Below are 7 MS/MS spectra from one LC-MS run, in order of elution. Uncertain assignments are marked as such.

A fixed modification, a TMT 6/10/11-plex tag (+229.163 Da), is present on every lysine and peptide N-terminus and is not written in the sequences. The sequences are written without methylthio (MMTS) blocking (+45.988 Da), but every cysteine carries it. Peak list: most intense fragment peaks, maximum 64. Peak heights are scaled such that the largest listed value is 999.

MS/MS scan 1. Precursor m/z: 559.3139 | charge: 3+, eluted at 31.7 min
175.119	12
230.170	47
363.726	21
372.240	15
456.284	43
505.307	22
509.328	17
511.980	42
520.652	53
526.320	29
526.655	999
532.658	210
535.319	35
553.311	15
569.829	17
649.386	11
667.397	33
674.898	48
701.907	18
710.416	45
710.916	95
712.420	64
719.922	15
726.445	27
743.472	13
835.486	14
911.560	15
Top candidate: PLS[Phospho]GTPAPNKR (prob. 0.80); PLSGT[Phospho]PAPNKR (prob. 0.20)
Taxon: Mus musculus | Measured neutral mass: 1674.920 Da
Labelled peaks, taking the likeliest candidate: [(175.119, "y1"), (230.170, "intact tag"), (363.726, "y4-NH3²⁺"), (372.240, "y4²⁺"), (456.284, "y6²⁺"), (509.328, "b3-H3PO4"), (526.655, "precursor-H3PO4³⁺"), (535.319, "y8²⁺"), (553.311, "precursor-H2O³⁺"), (569.829, "y9-H3PO4²⁺"), (667.397, "b5-H3PO4"), (726.445, "y4-NH3"), (743.472, "y4"), (835.486, "b7-H3PO4"), (911.560, "y6")]

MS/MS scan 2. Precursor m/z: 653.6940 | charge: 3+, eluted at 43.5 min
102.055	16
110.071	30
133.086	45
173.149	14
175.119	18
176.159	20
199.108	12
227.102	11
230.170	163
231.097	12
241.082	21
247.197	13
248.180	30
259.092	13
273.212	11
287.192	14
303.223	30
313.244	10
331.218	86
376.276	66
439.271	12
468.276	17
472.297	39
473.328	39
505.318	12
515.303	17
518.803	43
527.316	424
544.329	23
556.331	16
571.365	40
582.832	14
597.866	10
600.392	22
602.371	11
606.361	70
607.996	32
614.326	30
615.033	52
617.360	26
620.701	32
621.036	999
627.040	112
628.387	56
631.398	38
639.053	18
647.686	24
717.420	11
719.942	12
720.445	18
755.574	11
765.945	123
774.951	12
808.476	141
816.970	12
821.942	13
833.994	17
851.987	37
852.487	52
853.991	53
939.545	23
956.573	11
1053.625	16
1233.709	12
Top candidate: TPSLPT[Phospho]PPTREPK (prob. 0.99)
PTMs: phosphorylation on T6 | Monoisotopic mass: 1958.0644 Da | Taxon: Mus musculus | Measured neutral mass: 1958.060 Da | Stretches of unproven order: P2-S3, P5-T6, P8-R10
Labelled peaks: [(102.055, "imm. E"), (199.108, "int(PT)"), (227.102, "int(EP)"), (230.170, "intact tag"), (303.223, "a1"), (331.218, "b1"), (376.276, "y1"), (473.328, "y2"), (515.303, "b3"), (518.803, "y7-NH3²⁺"), (527.316, "y7²⁺"), (600.392, "a4"), (602.371, "y3"), (617.360, "y9-H3PO4²⁺"), (621.036, "precursor-H3PO4³⁺"), (628.387, "b4"), (647.686, "precursor-H2O³⁺"), (717.420, "y11-H3PO4²⁺"), (765.945, "y12-H3PO4²⁺"), (808.476, "b6-H3PO4"), (939.545, "y6-NH3"), (956.573, "y6"), (1053.625, "y7"), (1233.709, "y9-H3PO4")]

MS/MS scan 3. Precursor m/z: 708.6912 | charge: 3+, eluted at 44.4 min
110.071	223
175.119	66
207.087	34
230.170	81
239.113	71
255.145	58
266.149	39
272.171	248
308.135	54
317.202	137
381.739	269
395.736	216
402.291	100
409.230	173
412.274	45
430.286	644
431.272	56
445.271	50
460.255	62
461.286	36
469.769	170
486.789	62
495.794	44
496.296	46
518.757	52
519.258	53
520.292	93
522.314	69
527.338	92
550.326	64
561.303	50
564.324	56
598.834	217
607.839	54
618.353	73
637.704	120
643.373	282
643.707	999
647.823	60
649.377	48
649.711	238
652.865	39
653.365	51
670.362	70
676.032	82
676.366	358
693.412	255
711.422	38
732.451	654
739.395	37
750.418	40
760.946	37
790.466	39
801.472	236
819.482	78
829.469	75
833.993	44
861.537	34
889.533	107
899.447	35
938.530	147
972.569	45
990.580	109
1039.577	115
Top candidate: SLPPS[Phospho]PVTHS[Phospho]PLLHPR (prob. 0.99)
PTMs: phosphorylation on S5 and phosphorylation on S10 | Monoisotopic mass: 2123.0533 Da | Taxon: Mus musculus | Measured neutral mass: 2123.052 Da | Stretches of unproven order: P4-T8, P11-L12
Labelled peaks: [(110.071, "imm. H"), (175.119, "y1"), (230.170, "intact tag"), (239.113, "int(TH)"), (255.145, "y2-NH3"), (272.171, "y2"), (317.202, "b1"), (402.291, "a2"), (409.230, "y3"), (412.274, "b2-H2O"), (430.286, "b2"), (461.286, "int(PLLH)"), (469.769, "y8-H3PO4²⁺"), (518.757, "y8²⁺"), (519.258, "y8²⁺+i"), (520.292, "y9-H3PO4²⁺"), (522.314, "y4"), (527.338, "b3"), (564.324, "b9-H3PO4²⁺"), (618.353, "y11-H3PO4²⁺"), (647.823, "b10-H3PO4²⁺"), (676.032, "precursor-H3PO4³⁺"), (693.412, "b5-H3PO4"), (732.451, "y6"), (790.466, "b6-H3PO4"), (801.472, "y7-H3PO4"), (889.533, "b7-H3PO4"), (899.447, "y7"), (938.530, "y8-H3PO4"), (990.580, "b8-H3PO4"), (1039.577, "y9-H3PO4")]

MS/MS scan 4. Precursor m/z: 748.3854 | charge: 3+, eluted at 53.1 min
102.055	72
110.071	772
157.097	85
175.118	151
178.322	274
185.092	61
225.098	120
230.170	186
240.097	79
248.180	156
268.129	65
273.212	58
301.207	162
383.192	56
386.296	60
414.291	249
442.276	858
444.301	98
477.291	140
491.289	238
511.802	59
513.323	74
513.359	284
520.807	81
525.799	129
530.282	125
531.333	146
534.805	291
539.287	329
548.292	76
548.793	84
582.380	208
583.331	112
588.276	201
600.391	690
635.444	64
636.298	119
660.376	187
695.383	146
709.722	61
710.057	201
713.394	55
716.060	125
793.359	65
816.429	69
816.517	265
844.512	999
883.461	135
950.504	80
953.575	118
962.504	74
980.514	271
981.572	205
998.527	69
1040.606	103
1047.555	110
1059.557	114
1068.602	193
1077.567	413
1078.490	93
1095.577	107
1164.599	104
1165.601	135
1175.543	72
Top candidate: AIVSPFHSPPSTPSS[Phospho]PGIR (prob. 0.85); AIVSPFHSPPSTPS[Phospho]SPGIR (prob. 0.05); AIVSPFHSPPST[Phospho]PSSPGIR (prob. 0.05)
PTMs: phosphorylation on S15 | Monoisotopic mass: 2242.1350 Da | Taxon: Mus musculus | Measured neutral mass: 2242.134 Da | Stretches of unproven order: P5-F6, P10-T12, P13-S15, P16-I18
Labelled peaks, taking the likeliest candidate: [(110.071, "imm. H"), (157.097, "int(SP-CO)"), (175.118, "y1"), (185.092, "int(SP)"), (225.098, "int(HS)"), (230.170, "intact tag"), (273.212, "a1"), (301.207, "b1"), (383.192, "int(PPST)"), (386.296, "a2"), (414.291, "b2"), (442.276, "y4"), (491.289, "b7²⁺"), (513.359, "b3"), (525.799, "b8-H2O²⁺"), (534.805, "b8²⁺"), (539.287, "y11-H3PO4²⁺"), (582.380, "b4-H2O"), (583.331, "b9²⁺"), (588.276, "y11²⁺"), (600.391, "b4"), (695.383, "y7-H3PO4"), (793.359, "y7"), (816.517, "a6"), (844.512, "b6"), (883.461, "y9-H3PO4"), (953.575, "a7"), (980.514, "y10-H3PO4"), (981.572, "b7"), (1040.606, "a8"), (1068.602, "b8"), (1077.567, "y11-H3PO4"), (1078.490, "y10"), (1164.599, "y12-H3PO4"), (1165.601, "y12-H3PO4+i"), (1175.543, "y11")]

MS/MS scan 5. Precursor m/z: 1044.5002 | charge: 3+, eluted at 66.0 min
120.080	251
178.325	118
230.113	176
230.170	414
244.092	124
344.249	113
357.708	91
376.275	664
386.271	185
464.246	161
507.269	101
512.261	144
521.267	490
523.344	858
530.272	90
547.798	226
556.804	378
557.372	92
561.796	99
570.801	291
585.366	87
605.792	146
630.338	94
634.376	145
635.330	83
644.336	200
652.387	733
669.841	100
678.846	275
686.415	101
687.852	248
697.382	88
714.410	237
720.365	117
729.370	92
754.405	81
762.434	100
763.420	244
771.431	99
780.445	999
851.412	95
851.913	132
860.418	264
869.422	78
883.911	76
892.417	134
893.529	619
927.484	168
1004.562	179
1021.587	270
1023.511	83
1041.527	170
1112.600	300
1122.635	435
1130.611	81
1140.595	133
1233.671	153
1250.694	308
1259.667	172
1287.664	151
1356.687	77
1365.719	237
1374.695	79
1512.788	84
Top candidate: RAGAEGSS[Phospho]NVFSM[Oxidation]FDQTQIQEFK (prob. 0.70); RAGAEGS[Phospho]SNVFSM[Oxidation]FDQTQIQEFK (prob. 0.25)
Taxon: Mus musculus | Measured neutral mass: 3130.479 Da
Labelled peaks, taking the likeliest candidate: [(120.080, "imm. F"), (230.113, "int(QT)"), (230.170, "intact tag"), (244.092, "int(DQ)"), (357.708, "b5²⁺"), (376.275, "y1"), (386.271, "b1"), (464.246, "b8-H3PO4²⁺"), (521.267, "b9-H3PO4²⁺"), (523.344, "y2"), (557.372, "a4"), (570.801, "b10-H3PO4²⁺"), (585.366, "b4"), (634.376, "y3-H2O"), (644.336, "b11-H3PO4²⁺"), (652.387, "y3"), (686.415, "a5"), (687.852, "b12-H3PO4²⁺"), (697.382, "b5-NH3"), (714.410, "b5"), (754.405, "b6-NH3"), (762.434, "y4-H2O"), (763.420, "y4-NH3"), (771.431, "b6"), (780.445, "y4"), (892.417, "b15-H3PO4²⁺"), (893.529, "y5"), (927.484, "b8-H3PO4"), (1004.562, "y6-NH3"), (1021.587, "y6"), (1041.527, "b9-H3PO4"), (1122.635, "y7"), (1140.595, "b10-H3PO4"), (1233.671, "y8-NH3"), (1250.694, "y8"), (1287.664, "b11-H3PO4"), (1365.719, "y9"), (1374.695, "b12-H3PO4"), (1512.788, "y10")]

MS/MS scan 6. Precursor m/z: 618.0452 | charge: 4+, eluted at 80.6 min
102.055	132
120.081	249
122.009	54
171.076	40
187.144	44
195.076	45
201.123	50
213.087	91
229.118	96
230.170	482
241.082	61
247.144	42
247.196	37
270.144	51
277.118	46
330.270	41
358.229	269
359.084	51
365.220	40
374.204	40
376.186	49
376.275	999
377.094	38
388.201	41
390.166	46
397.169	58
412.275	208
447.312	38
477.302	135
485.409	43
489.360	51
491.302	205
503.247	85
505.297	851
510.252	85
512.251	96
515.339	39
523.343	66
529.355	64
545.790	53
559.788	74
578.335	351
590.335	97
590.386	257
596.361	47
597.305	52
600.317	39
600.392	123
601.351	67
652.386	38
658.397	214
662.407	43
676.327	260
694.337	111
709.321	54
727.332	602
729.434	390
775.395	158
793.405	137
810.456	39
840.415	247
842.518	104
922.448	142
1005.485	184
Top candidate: S[Phospho]LPSVETLGCTSVICSDK (prob. 0.99)
PTMs: phosphorylation on S1 | Monoisotopic mass: 2468.1478 Da | Measured neutral mass: 2468.152 Da | Stretches of unproven order: P3-S4, T7-V13
Labelled peaks: [(102.055, "imm. E"), (201.123, "int(VE-CO)"), (229.118, "int(VE)"), (230.170, "intact tag"), (376.275, "y1"), (397.169, "b1"), (412.275, "b2-H3PO4"), (491.302, "y2"), (510.252, "b2"), (578.335, "y3"), (596.361, "b4-H3PO4"), (676.327, "b4-H2O"), (694.337, "b4"), (709.321, "y4-H2O"), (727.332, "y4"), (775.395, "b5-H2O"), (793.405, "b5"), (840.415, "y5"), (922.448, "b6"), (1005.485, "b7-H2O")]

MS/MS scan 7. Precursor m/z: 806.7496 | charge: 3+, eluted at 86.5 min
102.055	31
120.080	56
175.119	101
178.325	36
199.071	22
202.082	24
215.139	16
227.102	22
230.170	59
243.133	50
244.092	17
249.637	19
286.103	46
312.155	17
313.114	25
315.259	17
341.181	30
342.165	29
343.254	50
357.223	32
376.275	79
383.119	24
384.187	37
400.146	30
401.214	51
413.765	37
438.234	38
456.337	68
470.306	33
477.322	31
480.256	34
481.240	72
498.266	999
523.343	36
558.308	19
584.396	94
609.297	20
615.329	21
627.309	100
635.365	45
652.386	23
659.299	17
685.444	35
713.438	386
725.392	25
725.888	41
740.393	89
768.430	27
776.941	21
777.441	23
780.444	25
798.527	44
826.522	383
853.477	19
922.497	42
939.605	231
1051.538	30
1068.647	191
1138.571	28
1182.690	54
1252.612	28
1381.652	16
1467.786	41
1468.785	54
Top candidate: LLQEILENSES[Phospho]LLEPPER (prob. 0.99)
PTMs: phosphorylation on S11 | Monoisotopic mass: 2417.2294 Da | Taxon: Mus musculus | Measured neutral mass: 2417.227 Da | Stretches of unproven order: S9-S11, P16-E17
Labelled peaks: [(102.055, "imm. E"), (175.119, "y1"), (202.082, "int(NS)"), (215.139, "int(EI-CO)"), (227.102, "int(EP)"), (230.170, "intact tag"), (243.133, "int(EI)"), (244.092, "int(EN)"), (249.637, "y4²⁺"), (315.259, "a1"), (343.254, "b1"), (384.187, "y3-NH3"), (401.214, "y3"), (456.337, "b2"), (480.256, "y4-H2O"), (481.240, "y4-NH3"), (498.266, "y4"), (584.396, "b3"), (609.297, "y5-H2O"), (627.309, "y5"), (685.444, "a4"), (713.438, "b4"), (740.393, "y6"), (798.527, "a5"), (826.522, "b5"), (853.477, "y7"), (922.497, "y8-H3PO4"), (939.605, "b6"), (1051.538, "y9-H3PO4"), (1068.647, "b7"), (1138.571, "y10-H3PO4"), (1182.690, "b8"), (1252.612, "y11-H3PO4"), (1381.652, "y12-H3PO4"), (1467.786, "b11-H3PO4"), (1468.785, "b11-H3PO4+i")]

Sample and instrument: Derived from Mus musculus. The sample: strain: C57BL/6J; material: quadriceps muscle; extract: TiO2 phosphopeptide enrichment (acetyl-lysine flow-through); sex: female; mixed groups: young, aged, aged + Corylin, pooled reference. Digested with trypsin. Acquired on Orbitrap Fusion Lumos.